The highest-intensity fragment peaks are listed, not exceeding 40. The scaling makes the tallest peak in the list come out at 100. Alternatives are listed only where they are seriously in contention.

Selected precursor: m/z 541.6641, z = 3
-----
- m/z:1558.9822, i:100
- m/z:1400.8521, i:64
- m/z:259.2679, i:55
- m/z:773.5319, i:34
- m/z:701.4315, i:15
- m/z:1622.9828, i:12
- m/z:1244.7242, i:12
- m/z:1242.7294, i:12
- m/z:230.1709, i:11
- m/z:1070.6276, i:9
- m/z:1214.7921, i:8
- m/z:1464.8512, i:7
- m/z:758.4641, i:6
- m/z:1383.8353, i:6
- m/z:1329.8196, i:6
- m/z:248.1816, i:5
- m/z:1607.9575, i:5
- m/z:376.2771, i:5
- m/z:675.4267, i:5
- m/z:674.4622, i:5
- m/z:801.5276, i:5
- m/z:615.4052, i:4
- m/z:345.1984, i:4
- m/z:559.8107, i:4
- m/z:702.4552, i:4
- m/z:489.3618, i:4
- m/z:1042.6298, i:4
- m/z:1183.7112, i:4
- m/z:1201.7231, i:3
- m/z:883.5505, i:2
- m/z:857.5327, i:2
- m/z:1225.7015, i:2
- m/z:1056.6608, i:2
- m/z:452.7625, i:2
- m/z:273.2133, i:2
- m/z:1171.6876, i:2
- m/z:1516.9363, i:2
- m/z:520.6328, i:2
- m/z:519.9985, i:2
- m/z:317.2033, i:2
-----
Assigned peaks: y1 +K[TMT6plex] (376.2771), y2 +L (489.3618), y4 +GE (675.4267), b1 +[TMT6plex]-D (345.1984), b2 +K[TMT6plex] (702.4552), b3 +V (801.5276), y5-CH4SO (758.4641), y6-CH4SO (857.5327), y7-CH4SO (1214.7921), b6-CH4SO (1070.6276), b7-CH4SO (1183.7112), a1 (317.2033), a2 (674.4622), a3 (773.5319), parent (1622.9828), intact tag (230.1709)
Proposed peptide: [TMT6plex]-DK[TMT6plex]VM[Oxidation]GELK[TMT6plex] [99%]
Molecular formula: C63[13C]12H130N13[15N]3O20S
Bond coverage: 6 of 7
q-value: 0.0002
Source protein: Negative regulator of genetic competence ClpC/MecB (clpC, P37571)
Observed mass: 1621.970 Da

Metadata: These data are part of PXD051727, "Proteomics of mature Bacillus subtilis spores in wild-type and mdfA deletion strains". The sample derives from Bacillus subtilis PY79. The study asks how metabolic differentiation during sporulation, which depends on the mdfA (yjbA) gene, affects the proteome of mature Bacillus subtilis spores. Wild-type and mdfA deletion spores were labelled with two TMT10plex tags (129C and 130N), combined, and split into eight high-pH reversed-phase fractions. Sample details: strain: PY79; material: mature spores; extract: high pH reversed-phase peptide fraction; fraction: 4. Cleaved with trypsin. Instrument of acquisition: Orbitrap Fusion.